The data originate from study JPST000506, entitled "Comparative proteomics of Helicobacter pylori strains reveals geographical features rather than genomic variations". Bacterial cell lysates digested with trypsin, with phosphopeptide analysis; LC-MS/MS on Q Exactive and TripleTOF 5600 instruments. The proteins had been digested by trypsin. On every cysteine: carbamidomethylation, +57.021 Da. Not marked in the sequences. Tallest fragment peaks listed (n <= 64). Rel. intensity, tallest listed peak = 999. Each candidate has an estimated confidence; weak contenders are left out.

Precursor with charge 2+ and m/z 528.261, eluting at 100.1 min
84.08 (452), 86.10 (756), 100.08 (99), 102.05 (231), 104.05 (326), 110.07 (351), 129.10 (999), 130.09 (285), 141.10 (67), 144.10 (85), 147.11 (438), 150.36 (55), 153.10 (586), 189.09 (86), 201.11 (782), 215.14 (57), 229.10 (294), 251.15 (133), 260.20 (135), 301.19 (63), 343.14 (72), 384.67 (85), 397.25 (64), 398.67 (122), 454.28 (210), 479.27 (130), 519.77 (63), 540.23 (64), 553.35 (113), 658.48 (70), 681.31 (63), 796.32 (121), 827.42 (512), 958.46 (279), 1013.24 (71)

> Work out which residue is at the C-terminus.
K (lysine).

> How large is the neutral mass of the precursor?
1054.507 Da, i.e. (m/z − 1.00728) × 2.

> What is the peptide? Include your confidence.
PMNCVGHIK
Confidence in the match: 99%

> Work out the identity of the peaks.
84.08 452 K-NH3 immonium
86.10 756 L/I immonium
100.08 99 ?
102.05 231 ?
104.05 326 M immonium
110.07 351 H immonium
129.10 999 y1-H2O
130.09 285 y1-NH3
141.10 67 ?
144.10 85 ?
147.11 438 y1
150.36 55 ?
153.10 586 ?
189.09 86 ?
201.11 782 a2
215.14 57 ?
229.10 294 b2
251.15 133 int. HI
260.20 135 y2
301.19 63 ?
343.14 72 b3
384.67 85 ?
397.25 64 y3
398.67 122 b7^2+
454.28 210 y4
479.27 130 ?
519.77 63 ?
540.23 64 ?
553.35 113 y5
658.48 70 ?
681.31 63 ?
796.32 121 b7
827.42 512 y7
958.46 279 y8
1013.24 71 ?